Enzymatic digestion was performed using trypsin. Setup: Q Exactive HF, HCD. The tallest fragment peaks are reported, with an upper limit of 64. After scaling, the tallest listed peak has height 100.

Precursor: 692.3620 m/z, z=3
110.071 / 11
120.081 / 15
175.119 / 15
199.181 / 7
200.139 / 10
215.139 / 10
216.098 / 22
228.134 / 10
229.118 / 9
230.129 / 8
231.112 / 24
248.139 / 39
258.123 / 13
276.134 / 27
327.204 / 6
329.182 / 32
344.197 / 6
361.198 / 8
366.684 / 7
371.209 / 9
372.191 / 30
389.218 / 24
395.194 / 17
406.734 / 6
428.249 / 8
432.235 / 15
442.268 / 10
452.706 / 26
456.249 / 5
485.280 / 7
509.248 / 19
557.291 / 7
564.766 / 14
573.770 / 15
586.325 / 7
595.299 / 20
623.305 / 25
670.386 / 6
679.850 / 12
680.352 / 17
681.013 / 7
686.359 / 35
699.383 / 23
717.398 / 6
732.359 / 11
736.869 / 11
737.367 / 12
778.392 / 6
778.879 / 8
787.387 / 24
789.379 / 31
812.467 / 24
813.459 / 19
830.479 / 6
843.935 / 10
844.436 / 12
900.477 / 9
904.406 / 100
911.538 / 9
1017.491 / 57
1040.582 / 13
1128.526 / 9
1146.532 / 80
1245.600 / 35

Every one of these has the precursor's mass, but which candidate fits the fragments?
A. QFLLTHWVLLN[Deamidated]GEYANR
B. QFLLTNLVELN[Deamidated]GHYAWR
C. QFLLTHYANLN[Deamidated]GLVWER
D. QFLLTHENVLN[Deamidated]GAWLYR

Chosen: B (QFLLTNLVELN[Deamidated]GHYAWR). b and y ions matched in the spectrum: 7 for A, 25 for B, 7 for C and 7 for D.

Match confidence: 0.99
Assignments: {"175.119": "y1+", "361.198": "y2+", "432.235": "y3+", "595.299": "y4+", "732.359": "y5+", "366.684": "y5++", "789.379": "y6+", "395.194": "y6++", "904.406": "y7+", "452.706": "y7++", "1017.491": "y8+", "509.248": "y8++", "1146.532": "y9+", "573.770": "y9++", "1245.600": "y10+", "623.305": "y10++", "679.850": "y11++", "736.869": "y12++", "787.387": "y13++", "843.935": "y14++", "900.477": "y15++", "276.134": "b2+", "389.218": "b3+", "717.398": "b6+", "830.479": "b7+", "1128.526": "y9-H2O+", "564.766": "y9-H2O++", "778.392": "y13-H2O++", "778.879": "y13-NH3++", "258.123": "b2-H2O+", "371.209": "b3-H2O+", "372.191": "b3-NH3+", "485.280": "b4-NH3+", "586.325": "b5-NH3+", "699.383": "b6-H2O+", "812.467": "b7-H2O+", "911.538": "b8-H2O+", "1040.582": "b9-H2O+", "248.139": "a2+", "686.359": "parent-H2O+++", "200.139": "internal NL-CO", "215.139": "internal LT", "216.098": "internal TN", "228.134": "internal NL", "229.118": "internal VE", "327.204": "internal NLV", "329.182": "internal LTN", "428.249": "internal TNLV", "442.268": "internal LLTN", "456.249": "internal NLVE", "110.071": "Imm-H", "120.081": "Imm-F", "680.352": "y11++ isotope", "737.367": "y12++ isotope", "844.436": "y14++ isotope"}